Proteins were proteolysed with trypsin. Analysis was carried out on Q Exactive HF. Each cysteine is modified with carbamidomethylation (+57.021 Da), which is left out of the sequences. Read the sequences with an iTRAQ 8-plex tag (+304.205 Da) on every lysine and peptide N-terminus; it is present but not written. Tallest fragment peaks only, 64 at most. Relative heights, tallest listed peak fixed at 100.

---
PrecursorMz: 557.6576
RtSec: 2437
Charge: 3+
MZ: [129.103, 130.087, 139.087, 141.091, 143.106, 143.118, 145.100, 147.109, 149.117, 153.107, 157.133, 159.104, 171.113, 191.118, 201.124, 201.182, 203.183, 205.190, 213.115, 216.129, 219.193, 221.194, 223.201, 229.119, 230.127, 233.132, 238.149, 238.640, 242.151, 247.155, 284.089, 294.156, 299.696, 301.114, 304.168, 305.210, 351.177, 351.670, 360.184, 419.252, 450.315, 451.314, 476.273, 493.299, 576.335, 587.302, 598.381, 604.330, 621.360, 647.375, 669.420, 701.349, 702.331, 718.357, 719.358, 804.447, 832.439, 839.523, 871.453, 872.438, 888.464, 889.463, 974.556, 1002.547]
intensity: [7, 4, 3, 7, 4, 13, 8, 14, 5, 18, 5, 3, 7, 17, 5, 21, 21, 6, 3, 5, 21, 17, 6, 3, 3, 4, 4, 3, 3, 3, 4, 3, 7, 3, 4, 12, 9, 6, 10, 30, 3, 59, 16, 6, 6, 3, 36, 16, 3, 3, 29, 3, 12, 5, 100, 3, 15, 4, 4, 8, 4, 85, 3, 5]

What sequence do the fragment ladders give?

Precursor m/z 557.6576, charge 3+, neutral mass 1669.951 Da.

y ladder as read from the C-terminus, with water plus a proton (19.018) as the base:
y1 451.314: +432.296 = K(+304.21)
y2 598.381: +147.067 = F
y3 669.420: +71.039 = A
y5 839.523: +170.103 = a gap that fits A + V, or G + L/I (order open)
What is left from the last y ion to MH+: 831.44 = a gap (residues unknown)

b series from the N-terminal end, starting value H+ (1.007):
b1 419.252: +418.245 = N with the terminal +304.21
b2 476.273: +57.021 = G
b3 604.330: +128.057 = Q
b4 719.358: +115.028 = D
b5 832.439: +113.081 = L/I
b6 889.463: +57.024 = G
b7 1002.547: +113.084 = L/I
From the final b ion to the full peptide (MH+, water subtracted): 650.40 = a gap (residues unknown)

This spectrum was matched to NGQDLGIAFK, which has a computed mass of 1669.961 Da. The masses do not tell L from I, so that choice is not read from the ladders.

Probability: 0.99
Assignments:
- 719.358: b4
- 889.463: b6
- 451.314: y1
- 598.381: y2
- 419.252: b1
- 669.420: y3
- 604.330: b3
- 476.273: b2
- 832.439: b5
- 143.118: internal LG-CO
- 702.331: b4-NH3
- 305.210: cleaved tag
- 872.438: b6-NH3
- 171.113: internal LG
- 299.696: y2(2+)
- 576.335: a3
- 201.124: internal DL-CO
- 1002.547: b7
- 839.523: y5
- 871.453: b6-H2O
- 974.556: a7
- 701.349: b4-H2O
- 587.302: b3-NH3
- 804.447: a5
- 229.119: internal DL
- 301.114: internal GQD